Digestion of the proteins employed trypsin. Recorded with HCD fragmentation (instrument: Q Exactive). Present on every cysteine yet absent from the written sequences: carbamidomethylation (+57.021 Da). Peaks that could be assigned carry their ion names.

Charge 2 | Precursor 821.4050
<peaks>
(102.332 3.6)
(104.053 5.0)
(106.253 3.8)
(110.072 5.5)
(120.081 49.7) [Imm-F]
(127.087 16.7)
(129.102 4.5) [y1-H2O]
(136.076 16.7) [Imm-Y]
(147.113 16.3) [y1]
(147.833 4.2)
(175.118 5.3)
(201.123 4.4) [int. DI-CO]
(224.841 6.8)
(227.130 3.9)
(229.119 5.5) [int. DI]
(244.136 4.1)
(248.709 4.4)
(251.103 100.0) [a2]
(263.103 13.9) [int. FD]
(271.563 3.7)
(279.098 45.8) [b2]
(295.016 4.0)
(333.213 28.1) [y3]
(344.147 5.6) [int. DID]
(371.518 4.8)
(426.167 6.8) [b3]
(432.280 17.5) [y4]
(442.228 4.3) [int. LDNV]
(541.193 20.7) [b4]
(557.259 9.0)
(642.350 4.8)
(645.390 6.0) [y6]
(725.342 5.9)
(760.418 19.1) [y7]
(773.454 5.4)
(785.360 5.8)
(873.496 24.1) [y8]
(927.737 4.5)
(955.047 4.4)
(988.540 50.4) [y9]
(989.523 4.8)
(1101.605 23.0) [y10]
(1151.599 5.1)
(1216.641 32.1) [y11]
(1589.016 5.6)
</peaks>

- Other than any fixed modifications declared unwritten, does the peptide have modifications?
  Nope.

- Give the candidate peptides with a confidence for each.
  {"DYFDIDLDNVVSVK": 0.99}